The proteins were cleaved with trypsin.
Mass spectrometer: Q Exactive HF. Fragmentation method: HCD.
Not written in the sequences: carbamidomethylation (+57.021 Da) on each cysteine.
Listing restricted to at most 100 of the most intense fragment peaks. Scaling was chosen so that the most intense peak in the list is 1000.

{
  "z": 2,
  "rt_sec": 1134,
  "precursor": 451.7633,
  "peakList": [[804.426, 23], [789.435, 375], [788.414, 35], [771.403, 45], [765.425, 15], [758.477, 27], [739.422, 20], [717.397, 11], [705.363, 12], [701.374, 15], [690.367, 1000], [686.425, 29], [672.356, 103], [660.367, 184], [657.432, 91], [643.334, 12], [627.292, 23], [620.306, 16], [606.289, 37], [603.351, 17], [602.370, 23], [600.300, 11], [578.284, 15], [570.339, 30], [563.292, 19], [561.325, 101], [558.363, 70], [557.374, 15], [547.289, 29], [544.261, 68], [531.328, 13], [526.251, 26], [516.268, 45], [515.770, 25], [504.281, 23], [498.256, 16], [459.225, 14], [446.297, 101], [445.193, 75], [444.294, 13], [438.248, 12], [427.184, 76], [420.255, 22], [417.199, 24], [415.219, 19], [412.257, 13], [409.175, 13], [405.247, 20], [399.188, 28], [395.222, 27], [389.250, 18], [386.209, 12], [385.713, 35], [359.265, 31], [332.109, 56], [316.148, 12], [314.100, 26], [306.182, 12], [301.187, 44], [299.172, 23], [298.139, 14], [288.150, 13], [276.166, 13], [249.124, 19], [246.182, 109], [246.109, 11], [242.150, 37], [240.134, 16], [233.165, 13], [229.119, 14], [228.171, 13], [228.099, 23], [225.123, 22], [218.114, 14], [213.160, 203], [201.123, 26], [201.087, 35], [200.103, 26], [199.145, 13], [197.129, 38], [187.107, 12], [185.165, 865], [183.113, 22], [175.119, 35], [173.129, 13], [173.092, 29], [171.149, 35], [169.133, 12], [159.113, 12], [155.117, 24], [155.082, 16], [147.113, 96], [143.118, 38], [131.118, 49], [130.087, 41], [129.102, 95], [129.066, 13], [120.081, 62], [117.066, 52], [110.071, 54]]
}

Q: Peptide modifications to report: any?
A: No.

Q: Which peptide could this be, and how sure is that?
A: {"LVEDSLVK": "99%"}

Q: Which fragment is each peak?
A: y1-H2O 129.102, y1-NH3 130.087, y1 147.113, internal SL-CO 173.129, internal SL-H2O 183.113, a2 185.165, internal SL 201.123, b2 213.160, y2-H2O 228.171, internal VE 229.119, y2 246.182, internal DSL-H2O 298.139, internal EDS-H2O 314.100, internal DSL 316.148, internal EDS 332.109, y3 359.265, y7++ 395.222, internal DSLV 415.219, internal EDSL 445.193, y4 446.297, a5 516.268, b5-H2O 526.251, b5 544.261, y5 561.325, y6-H2O 672.356, y6 690.367, y7 789.435

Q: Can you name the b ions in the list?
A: b2 and b5.

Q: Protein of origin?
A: Catenin alpha-1 (F2P81_007763, A0A6A4T5F9), residues 192 to 199 (other genes whose proteins hold it: 1).